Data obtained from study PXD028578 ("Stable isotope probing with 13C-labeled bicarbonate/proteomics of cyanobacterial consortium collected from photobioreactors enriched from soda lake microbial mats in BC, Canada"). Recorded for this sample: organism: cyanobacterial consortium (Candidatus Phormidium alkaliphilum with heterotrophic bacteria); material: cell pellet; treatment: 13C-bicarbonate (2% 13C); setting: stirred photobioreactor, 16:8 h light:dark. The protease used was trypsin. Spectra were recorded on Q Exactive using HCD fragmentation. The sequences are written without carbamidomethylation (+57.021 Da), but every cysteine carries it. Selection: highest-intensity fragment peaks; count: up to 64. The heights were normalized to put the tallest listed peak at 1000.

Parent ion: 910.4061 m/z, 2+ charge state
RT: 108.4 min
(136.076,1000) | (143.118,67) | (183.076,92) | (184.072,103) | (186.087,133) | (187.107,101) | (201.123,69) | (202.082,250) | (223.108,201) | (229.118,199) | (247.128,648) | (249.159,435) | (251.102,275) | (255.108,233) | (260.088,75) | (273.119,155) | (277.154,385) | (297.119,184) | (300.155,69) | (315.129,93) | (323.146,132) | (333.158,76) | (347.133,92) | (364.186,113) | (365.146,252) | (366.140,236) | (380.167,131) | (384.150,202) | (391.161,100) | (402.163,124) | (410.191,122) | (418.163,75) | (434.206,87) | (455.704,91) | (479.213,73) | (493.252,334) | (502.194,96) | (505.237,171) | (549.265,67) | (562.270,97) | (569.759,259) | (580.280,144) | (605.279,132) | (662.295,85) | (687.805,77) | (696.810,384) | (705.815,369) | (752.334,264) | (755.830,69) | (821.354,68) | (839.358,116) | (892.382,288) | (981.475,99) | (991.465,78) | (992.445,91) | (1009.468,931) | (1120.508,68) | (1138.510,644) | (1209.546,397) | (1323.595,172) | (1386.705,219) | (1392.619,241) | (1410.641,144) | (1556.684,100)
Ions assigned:
136.076	imm(Y)
1009.468	b11
247.128	y2
1138.510	b12
249.159	int YL-CO
1209.546	b13
277.154	int YL
696.810	b15-H2O++
705.815	b15++
493.252	b5
892.382	b10-H2O
251.102	int SY
752.334	b8
569.759	b12++
365.146	int NSY
202.082	int NS
1392.619	b15-H2O
255.108	int ANS-H2O
223.108	int SY-CO
229.118	y2-H2O
297.119	int EAN-H2O
1323.595	b14
505.237	b11++
273.119	int ANS
580.280	b6
186.087	b2
605.279	b13++
323.146	b3
380.167	b4
402.163	int EANS
410.191	y3
839.358	b9
364.186	int SYL
184.072	int NS-H2O
981.475	a11
562.270	b6-H2O
315.129	int EAN
347.133	int NSY-H2O
455.704	b10++
992.445	b11-NH3
662.295	b14++
991.465	b11-H2O
260.088	int SGD
479.213	y4-H2O
201.123	int LS
300.155	int AVE
821.354	b9-H2O
1120.508	b12-H2O
Suggested sequence: ANHGLSGDSAVEANSYLD, near certain, 99%
Modifications: none | Calculated monoisotopic mass: 1818.8020 Da | Error: -2.4 ppm | Matched intensity: 86% | Cleavages seen: 14 of 17